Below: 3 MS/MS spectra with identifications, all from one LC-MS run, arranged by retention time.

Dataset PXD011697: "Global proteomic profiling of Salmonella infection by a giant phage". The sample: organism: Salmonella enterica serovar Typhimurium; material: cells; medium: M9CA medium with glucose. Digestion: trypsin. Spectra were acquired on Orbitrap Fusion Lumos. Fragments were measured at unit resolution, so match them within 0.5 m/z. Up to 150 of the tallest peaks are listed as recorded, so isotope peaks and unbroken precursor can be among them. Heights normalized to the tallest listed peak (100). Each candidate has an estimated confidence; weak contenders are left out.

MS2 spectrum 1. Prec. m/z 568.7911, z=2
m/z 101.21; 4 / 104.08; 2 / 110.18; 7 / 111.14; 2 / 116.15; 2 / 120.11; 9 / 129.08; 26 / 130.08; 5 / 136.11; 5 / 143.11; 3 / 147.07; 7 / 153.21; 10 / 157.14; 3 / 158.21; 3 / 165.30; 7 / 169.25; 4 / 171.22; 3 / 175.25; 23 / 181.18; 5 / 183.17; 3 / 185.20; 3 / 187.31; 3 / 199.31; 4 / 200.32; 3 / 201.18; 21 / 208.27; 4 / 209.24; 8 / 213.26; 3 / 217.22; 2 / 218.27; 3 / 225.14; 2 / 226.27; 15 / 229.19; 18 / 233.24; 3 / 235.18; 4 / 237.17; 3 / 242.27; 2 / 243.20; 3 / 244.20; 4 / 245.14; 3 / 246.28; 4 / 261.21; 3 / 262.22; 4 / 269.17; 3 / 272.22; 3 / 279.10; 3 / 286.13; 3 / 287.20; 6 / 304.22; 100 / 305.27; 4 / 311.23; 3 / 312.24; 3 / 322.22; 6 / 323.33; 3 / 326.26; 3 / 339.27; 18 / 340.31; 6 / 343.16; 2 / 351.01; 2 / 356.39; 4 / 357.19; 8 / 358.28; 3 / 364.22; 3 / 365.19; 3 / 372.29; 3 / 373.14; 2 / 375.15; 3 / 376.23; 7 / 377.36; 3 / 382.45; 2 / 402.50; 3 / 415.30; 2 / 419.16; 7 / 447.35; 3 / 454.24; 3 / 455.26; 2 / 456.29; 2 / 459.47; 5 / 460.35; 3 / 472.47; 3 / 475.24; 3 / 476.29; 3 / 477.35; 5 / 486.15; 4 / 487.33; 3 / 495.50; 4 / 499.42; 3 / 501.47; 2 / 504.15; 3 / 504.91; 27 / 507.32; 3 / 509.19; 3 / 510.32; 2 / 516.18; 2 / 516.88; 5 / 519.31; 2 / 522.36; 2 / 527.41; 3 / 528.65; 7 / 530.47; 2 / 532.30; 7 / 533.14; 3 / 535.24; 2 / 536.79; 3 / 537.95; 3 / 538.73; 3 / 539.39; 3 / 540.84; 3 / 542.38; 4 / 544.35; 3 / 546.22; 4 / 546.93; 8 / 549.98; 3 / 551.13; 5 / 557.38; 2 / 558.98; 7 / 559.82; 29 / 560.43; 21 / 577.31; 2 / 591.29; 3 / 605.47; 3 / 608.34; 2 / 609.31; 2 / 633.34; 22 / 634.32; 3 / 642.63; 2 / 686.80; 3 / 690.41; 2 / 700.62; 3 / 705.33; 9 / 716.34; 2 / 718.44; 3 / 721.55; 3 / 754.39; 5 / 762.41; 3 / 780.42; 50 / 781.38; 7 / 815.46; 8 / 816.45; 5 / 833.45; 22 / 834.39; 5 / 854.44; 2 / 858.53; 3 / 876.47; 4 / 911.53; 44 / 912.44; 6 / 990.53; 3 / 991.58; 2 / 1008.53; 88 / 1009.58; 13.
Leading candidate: KPMFTLDER 99%
Mods: none; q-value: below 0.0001; Stretches of unproven order: none
Ions assigned:
y2: 304.22
y8: 1008.53
y6: 780.42
y7: 911.53
parent-H2O++: 559.82
y8++: 504.91
y1: 175.25
y5: 633.34
b7: 833.45
b3-H2O: 339.27
b2: 226.27
y8 isotope: 1009.58
Imm-F: 120.11
b3: 357.19
b7-H2O: 815.46
b2-NH3: 209.24
y6 isotope: 781.38
y4: 532.30
y3: 419.16
y7 isotope: 912.44
b7 isotope: 834.39
y5 isotope: 634.32
y4 isotope: 533.14
y6-H2O: 762.41
b6: 718.44
b3 isotope: 358.28
y8-H2O: 990.53
Imm-M: 104.08

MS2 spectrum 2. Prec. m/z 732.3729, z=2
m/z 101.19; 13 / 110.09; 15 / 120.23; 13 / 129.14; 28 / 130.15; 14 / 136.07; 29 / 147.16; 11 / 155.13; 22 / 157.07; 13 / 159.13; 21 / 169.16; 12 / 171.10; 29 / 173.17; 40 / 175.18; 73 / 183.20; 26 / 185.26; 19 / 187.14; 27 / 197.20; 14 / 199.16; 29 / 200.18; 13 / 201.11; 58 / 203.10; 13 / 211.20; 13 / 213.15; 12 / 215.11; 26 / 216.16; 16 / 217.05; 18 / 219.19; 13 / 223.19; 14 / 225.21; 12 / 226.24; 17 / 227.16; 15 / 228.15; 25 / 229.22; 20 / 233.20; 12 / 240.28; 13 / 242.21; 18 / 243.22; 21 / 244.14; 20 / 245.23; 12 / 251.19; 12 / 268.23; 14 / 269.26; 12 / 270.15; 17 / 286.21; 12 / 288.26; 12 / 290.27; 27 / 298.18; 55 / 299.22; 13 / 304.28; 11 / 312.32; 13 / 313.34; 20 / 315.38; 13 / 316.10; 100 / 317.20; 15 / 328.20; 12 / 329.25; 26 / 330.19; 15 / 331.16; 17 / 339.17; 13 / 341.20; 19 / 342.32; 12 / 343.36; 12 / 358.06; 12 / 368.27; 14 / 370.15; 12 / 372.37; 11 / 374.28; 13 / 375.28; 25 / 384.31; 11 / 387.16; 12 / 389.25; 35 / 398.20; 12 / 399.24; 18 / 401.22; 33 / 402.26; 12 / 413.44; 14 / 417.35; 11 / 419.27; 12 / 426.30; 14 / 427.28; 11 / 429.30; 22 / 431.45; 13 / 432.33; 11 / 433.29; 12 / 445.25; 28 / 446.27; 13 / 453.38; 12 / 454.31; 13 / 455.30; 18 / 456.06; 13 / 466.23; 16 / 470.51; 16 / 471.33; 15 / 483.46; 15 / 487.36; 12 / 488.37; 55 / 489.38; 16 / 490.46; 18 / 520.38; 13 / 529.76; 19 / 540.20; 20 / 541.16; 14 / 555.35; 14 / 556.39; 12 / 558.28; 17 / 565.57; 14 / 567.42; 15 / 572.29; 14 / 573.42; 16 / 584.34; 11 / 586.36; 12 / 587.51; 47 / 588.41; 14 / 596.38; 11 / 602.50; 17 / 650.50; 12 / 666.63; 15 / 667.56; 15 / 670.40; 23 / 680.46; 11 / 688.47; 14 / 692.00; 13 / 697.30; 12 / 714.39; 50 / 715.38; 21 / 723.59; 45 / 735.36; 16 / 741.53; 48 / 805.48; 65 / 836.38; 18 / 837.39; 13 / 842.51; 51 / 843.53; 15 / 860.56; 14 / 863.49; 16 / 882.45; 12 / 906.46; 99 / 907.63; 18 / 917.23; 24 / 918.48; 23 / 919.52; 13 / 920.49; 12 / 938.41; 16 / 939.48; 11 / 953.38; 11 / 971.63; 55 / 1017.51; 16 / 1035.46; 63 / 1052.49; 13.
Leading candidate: LSDLETAM(ox)VVVDR 99%
Mods: oxidation on M8; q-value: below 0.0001; Stretches of unproven order: L1-S2, A7-M8
Ions assigned:
b3: 316.10
y8: 906.46
y1: 175.18
y7: 805.48
y9: 1035.46
b2: 201.11
b3-H2O: 298.18
y4: 488.37
y5: 587.51
parent-H2O++: 723.59
a2: 173.17
y3: 389.25
y2: 290.27
b2-H2O: 183.20
b4: 429.30
y8 isotope: 907.63
b5: 558.28
y4 isotope: 489.38
y5 isotope: 588.41
a3: 288.26

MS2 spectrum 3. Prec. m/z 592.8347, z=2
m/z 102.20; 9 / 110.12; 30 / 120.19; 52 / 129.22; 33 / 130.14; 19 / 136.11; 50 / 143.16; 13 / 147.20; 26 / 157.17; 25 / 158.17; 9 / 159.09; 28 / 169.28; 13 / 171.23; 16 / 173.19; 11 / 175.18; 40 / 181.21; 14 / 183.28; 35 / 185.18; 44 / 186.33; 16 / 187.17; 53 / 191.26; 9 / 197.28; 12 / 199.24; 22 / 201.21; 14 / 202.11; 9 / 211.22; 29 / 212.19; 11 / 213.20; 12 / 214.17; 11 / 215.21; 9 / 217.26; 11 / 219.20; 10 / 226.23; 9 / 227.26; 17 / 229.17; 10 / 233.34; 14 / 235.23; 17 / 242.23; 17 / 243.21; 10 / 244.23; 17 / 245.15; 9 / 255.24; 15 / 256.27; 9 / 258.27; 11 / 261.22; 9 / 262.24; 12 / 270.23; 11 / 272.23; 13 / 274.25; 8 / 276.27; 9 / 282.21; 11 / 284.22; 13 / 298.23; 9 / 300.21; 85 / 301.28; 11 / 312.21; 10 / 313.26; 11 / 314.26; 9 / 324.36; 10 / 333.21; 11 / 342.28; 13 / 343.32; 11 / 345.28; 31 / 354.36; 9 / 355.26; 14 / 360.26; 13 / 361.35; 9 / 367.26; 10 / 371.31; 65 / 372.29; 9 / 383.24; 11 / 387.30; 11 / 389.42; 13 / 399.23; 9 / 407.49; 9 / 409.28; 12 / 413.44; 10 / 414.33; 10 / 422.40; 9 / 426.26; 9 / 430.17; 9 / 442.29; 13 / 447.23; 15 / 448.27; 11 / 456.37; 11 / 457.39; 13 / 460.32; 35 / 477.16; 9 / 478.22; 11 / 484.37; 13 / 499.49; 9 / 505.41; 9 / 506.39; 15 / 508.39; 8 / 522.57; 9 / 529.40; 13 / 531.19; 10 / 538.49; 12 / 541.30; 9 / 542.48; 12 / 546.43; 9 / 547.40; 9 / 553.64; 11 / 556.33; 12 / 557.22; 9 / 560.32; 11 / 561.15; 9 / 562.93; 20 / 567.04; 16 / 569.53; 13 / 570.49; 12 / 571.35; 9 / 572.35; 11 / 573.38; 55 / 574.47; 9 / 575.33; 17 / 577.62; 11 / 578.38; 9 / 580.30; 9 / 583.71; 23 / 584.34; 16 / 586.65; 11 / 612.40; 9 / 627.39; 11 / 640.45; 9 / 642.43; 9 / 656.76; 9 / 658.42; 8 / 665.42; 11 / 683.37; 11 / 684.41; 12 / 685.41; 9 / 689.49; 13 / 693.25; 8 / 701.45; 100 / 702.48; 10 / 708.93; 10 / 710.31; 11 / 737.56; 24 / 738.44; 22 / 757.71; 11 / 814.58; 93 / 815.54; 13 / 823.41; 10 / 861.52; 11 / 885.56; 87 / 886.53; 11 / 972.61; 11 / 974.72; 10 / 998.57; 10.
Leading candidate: DALALQIDAVR 99%
Mods: none; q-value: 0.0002; Stretches of unproven order: D1-A2
Ions assigned:
y6: 701.45
y7: 814.58
y8: 885.56
b3: 300.21
b4: 371.31
y5: 573.38
b2: 187.17
y1: 175.18
y4: 460.32
y3: 345.28
a2: 159.09
y1-H2O: 157.17
y7 isotope: 815.54
a3: 272.23
b5: 484.37
y8 isotope: 886.53
b3-H2O: 282.21
y9: 998.57
y6 isotope: 702.48
b6: 612.40
y5 isotope: 574.47
b4 isotope: 372.29
y2: 274.25